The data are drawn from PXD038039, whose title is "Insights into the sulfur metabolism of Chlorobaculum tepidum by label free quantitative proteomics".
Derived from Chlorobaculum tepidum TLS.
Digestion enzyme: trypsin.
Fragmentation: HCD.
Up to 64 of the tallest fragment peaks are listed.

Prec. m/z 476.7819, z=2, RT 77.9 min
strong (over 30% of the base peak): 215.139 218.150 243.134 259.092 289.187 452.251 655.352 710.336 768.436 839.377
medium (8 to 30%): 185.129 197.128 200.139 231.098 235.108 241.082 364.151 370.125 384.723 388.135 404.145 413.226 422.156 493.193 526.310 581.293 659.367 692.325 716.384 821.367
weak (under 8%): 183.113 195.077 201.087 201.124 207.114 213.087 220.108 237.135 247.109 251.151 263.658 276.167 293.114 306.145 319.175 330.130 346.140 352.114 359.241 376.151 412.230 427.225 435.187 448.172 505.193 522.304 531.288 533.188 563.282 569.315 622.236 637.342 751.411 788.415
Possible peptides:
1) AILEIHTR, probability 99%
Error: -1.0 ppm
Intensity explained: 20%
Measured neutral mass: 951.549 Da
Peak identities:
| m/z | ion |
|---|---|
| 185.129 | b_2+ |
| 263.658 | y_4++ |
| 276.167 | y_2+ |
| 319.175 | y_5-H2O++ |
| 384.723 | y_6++ |
| 413.226 | y_3+ |
| 526.310 | y_4+ |
| 637.342 | y_5-H2O+ |
| 655.352 | y_5+ |
| 751.411 | y_6-NH3+ |
| 768.436 | y_6+ |